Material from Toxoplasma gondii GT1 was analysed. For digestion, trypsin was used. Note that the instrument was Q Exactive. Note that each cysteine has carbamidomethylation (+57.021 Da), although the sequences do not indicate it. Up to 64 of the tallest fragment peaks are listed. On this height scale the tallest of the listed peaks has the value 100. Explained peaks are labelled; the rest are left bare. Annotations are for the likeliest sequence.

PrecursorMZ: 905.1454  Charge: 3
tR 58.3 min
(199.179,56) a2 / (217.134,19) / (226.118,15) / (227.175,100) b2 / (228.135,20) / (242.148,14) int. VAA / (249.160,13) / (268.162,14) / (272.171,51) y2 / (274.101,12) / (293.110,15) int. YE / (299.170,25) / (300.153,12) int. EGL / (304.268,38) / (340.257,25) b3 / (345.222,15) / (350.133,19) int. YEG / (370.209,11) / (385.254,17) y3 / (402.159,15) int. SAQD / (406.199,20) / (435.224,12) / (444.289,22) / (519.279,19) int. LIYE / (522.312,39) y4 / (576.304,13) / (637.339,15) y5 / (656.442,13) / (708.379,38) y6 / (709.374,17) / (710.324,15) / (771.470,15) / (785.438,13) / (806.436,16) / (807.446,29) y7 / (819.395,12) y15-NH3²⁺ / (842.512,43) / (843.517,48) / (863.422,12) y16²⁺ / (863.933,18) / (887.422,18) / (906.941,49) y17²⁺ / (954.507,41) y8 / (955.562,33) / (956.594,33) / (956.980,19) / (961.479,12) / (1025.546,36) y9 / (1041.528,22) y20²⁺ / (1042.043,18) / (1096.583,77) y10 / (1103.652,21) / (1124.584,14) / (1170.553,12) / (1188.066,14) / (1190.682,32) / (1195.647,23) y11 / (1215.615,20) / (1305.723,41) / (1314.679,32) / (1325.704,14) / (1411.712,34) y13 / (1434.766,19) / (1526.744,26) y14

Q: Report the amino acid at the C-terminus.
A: It is arginine (R).

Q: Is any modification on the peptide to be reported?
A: No, none to report.

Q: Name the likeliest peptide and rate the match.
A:
  LLIYEGLVSAQDSEVAAFVADHLPR	0.99

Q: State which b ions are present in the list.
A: b2 and b3.

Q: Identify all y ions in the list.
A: y2, y3, y4, y5, y6, y7, y8, y9, y10, y11, y13, y14, y16, y17 and y20.

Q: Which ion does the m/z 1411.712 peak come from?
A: Peak at m/z 1411.712, assigned y13: the last 13 residues (SEVAAFVADHLPR), charge 1+.

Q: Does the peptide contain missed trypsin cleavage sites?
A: None.